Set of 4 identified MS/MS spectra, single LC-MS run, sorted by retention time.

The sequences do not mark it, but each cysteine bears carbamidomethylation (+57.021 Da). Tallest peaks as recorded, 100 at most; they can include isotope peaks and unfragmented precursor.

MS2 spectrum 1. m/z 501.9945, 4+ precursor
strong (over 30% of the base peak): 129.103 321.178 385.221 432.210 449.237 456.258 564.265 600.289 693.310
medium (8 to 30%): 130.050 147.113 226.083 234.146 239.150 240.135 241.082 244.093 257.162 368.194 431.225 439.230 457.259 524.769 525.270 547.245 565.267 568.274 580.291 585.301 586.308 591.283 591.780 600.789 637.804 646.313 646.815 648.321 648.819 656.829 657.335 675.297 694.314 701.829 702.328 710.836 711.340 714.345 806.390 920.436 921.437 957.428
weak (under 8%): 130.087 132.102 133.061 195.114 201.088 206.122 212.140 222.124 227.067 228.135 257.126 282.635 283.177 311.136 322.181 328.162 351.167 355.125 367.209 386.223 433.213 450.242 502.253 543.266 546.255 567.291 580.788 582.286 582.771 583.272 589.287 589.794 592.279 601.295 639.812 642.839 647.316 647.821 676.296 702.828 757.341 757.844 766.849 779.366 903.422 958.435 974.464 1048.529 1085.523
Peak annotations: 564.265 [y5], 129.103 [y1-H2O], 456.258 [b4], 321.178 [y3], 693.310 [y6], 600.289 [b10^2+], 385.221 [b3], 449.237 [y4], 432.210 [y4-NH3], 585.301 [b5], 565.267 [y5 isotope], 646.313 [y11^2+], 600.789 [b10^2+ isotope], 240.135 [b2-NH3], 920.436 [y8], 234.146 [y2], 439.230 [b4-NH3], 702.328 [y12-NH3^2+], 675.297 [y6-H2O], 244.093 [internal EN], 701.829 [y12-H2O^2+], 656.829 [b11^2+], 646.815 [y11^2+ isotope], 591.780 [b10-NH3^2+], 710.836 [y12^2+], 524.769 [y9^2+], 147.113 [y1], 637.804 [y11-NH3^2+], 711.340 [y12^2+ isotope], 806.390 [y7], 714.345 [b6], 257.162 [b2], 657.335 [b11^2+ isotope], 591.283 [b15^3+], 368.194 [b3-NH3], 957.428 [b8], 694.314 [y6 isotope], 239.150 [b2-H2O], 586.308 [b5 isotope], 921.437 [y8 isotope], 568.274 [b5-NH3], 457.259 [b4 isotope], 648.321 [b11-NH3^2+], 580.291 [y10-H2O^2+], 431.225 [y4-H2O], 648.819 [b11-NH3^2+ isotope], 525.270 [y9^2+ isotope], 226.083 [internal EN-H2O], 676.296 [y6-H2O isotope], 592.279 [b10-NH3^2+ isotope], 702.828 [y12-NH3^2+ isotope], 580.788 [y10-H2O^2+ isotope], 766.849 [y13-NH3^2+], 386.223 [b3 isotope], 322.181 [y3 isotope], 130.087 [y1-NH3], 589.287 [y10^2+], 647.821 [y11^2+ 3rd isotope], 367.209 [b3-H2O], 450.242 [y4 isotope], 647.316 [y11^2+ 2nd isotope], 543.266 [b9^2+], 228.135 [internal NL], 433.213 [y4-NH3 isotope], 201.088 [internal AE], 958.435 [b8 isotope], 328.162 [internal QQA], 1048.529 [y9], 546.255 [y5-H2O], 601.295 [b10^2+ 2nd isotope], 282.635 [y5^2+], 257.126 [internal QQ], 567.291 [b5-H2O], 1085.523 [b9]
Assignment: KQQAEENEKNLEDQSSK
Estimated probability: 0.99
Mods: none
Bond coverage: 15 of 16

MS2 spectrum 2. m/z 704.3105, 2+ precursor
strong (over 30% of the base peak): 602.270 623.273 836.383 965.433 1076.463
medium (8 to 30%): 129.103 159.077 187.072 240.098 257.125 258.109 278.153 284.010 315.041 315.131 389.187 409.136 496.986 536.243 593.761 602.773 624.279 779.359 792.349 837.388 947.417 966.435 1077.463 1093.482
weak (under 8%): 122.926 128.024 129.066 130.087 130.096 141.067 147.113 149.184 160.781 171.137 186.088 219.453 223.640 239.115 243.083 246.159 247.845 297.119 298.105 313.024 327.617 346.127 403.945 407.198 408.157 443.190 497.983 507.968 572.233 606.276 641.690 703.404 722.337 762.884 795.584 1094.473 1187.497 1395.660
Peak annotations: 836.383 [y8], 965.433 [y9], 623.273 [y5], 602.270 [y11-H2O^2+], 1076.463 [y10-NH3], 779.359 [y7], 837.388 [y8 isotope], 602.773 [y11-H2O^2+ isotope], 278.153 [y2], 315.131 [b3], 947.417 [y9-H2O], 187.072 [b2], 966.435 [y9 isotope], 129.103 [y1-H2O], 257.125 [internal QQ], 1093.482 [y10], 1077.463 [y10-NH3 isotope], 159.077 [a2], 624.279 [y5 isotope], 536.243 [y4], 389.187 [y3-H2O], 258.109 [internal Q[+0.9840]Q], 297.119 [b3-H2O], 407.198 [y3], 722.337 [y6], 147.113 [y1], 298.105 [b3-NH3], 443.190 [b4], 346.127 [internal SEE], 572.233 [b5], 130.087 [y1-NH3]
Assignment: GQ[+0.9840]QQEGGVSEEMK
Estimated probability: 0.95
Mods: deamidation on Q2
Bond coverage: 11 of 12

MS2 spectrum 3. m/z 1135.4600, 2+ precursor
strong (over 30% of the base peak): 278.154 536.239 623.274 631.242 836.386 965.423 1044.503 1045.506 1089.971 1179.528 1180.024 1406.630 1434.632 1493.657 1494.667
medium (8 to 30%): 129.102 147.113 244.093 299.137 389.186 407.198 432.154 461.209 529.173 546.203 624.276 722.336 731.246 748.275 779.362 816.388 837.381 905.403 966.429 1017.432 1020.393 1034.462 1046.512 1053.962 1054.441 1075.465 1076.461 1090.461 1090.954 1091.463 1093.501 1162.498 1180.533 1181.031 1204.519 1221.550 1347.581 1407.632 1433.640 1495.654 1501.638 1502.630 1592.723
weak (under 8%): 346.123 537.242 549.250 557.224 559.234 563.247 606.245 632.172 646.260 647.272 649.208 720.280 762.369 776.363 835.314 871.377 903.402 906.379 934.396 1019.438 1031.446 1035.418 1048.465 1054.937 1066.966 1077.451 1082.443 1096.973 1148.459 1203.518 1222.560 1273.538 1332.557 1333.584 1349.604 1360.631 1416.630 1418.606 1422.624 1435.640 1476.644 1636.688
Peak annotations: 623.274 [y5], 836.386 [y8], 1493.657 [y14], 1406.630 [y13], 278.154 [y2], 1494.667 [y14 isotope], 965.423 [y9], 536.239 [y4], 244.093 [internal EGG], 407.198 [y3], 779.362 [y7], 1407.632 [y13 isotope], 1221.550 [y11], 624.276 [y5 isotope], 1076.461 [y10-NH3], 147.113 [y1], 966.429 [y9 isotope], 389.186 [y3-H2O], 1592.723 [y15], 1204.519 [y11-NH3], 129.102 [y1-H2O], 1075.465 [y10-H2O], 722.336 [y6], 537.242 [y4 isotope], 1476.644 [y14-NH3], 1349.604 [y12], 346.123 [internal SEE], 606.245 [y5-NH3], 1222.560 [y11 isotope]
Assignment: [+43.0058]-GDMGNCVSGQQQEGGVSEEMK
Estimated probability: 0.99
Mods: carbamylation on the N-terminus
Bond coverage: 14 of 20

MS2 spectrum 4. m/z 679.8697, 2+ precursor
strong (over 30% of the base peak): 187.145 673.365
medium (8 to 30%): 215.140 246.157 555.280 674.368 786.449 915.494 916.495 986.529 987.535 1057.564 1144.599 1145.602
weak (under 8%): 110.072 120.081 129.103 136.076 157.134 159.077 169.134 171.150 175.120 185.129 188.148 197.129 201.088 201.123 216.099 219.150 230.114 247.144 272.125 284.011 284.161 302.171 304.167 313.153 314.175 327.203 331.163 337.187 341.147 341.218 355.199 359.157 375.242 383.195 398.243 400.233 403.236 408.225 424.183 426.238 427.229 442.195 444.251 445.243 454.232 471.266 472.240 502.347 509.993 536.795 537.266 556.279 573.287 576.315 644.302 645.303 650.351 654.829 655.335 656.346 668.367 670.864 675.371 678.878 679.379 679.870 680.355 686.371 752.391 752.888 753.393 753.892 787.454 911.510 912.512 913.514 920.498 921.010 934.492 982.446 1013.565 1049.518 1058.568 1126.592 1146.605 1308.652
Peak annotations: 673.365 [y7], 187.145 [a2], 1144.599 [y12], 786.449 [y8], 915.494 [y9], 674.368 [y7 isotope], 986.529 [y10], 215.140 [b2], 1145.602 [y12 isotope], 555.280 [b6-H2O], 1057.564 [y11], 987.535 [y10 isotope], 916.495 [y9 isotope], 787.454 [y8 isotope], 355.199 [b4-H2O], 284.161 [b3-H2O], 359.157 [internal SAAE], 302.171 [b3], 175.120 [y1], 426.238 [b5-H2O], 573.287 [b6], 1058.568 [y11 isotope], 230.114 [internal SAA], 668.367 [b7-H2O], 337.187 [y7^2+], 656.346 [y7-NH3], 576.315 [y6], 444.251 [b5], 201.088 [internal AE], 159.077 [internal SA], 686.371 [b7], 679.870 [precursor^2+], 670.864 [precursor-H2O^2+], 197.129 [b2-H2O], 188.148 [a2 isotope], 675.371 [y7 2nd isotope], 556.279 [b6-H2O isotope], 272.125 [internal AAE], 201.123 [internal LS], 1126.592 [y12-H2O], 1146.605 [y12 2nd isotope]
Assignment: TLSAAELPGSSAVR
Estimated probability: 0.99
Mods: none
Bond coverage: 8 of 13

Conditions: The sample derives from Homo sapiens. Precursors were fragmented using HCD.